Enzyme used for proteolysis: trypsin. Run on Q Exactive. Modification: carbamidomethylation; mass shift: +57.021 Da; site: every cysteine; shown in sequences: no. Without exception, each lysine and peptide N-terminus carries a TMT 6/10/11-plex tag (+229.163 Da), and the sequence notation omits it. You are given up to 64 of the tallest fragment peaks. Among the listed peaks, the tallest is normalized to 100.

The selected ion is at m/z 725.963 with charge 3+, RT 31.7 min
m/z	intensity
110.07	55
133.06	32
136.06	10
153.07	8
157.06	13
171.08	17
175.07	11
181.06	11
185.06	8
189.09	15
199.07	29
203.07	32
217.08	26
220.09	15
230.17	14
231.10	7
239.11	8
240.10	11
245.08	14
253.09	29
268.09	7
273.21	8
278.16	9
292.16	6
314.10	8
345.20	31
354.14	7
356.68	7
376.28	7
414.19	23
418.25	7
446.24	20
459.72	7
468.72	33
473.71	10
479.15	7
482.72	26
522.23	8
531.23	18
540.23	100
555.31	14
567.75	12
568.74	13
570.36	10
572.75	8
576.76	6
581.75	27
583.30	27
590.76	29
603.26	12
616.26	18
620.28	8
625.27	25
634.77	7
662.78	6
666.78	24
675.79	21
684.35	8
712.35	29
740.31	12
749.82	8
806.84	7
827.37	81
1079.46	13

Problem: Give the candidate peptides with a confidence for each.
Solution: DTHEDHDTSTENTDESN [very high]

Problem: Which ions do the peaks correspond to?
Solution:
110.07	imm. H
133.06	y1
171.08	internal TS-H2O
189.09	internal TS
199.07	internal DT-H2O
203.07	y2-NH3
217.08	internal DT
220.09	y2
230.17	cleaved tag
231.10	internal TE
239.11	internal TH
245.08	internal ED
253.09	internal DH
292.16	b3^2+
345.20	b1
354.14	internal HDT
356.68	b4^2+
414.19	b5^2+
418.25	a2
446.24	b2
473.71	b6-H2O^2+
482.72	b6^2+
531.23	b7-H2O^2+
540.23	b7^2+
555.31	a3
581.75	b8-H2O^2+
583.30	b3
590.76	b8^2+
625.27	b9-H2O^2+
675.79	b10-H2O^2+
684.35	a4
712.35	b4
740.31	b11-H2O^2+
827.37	b5
1079.46	b7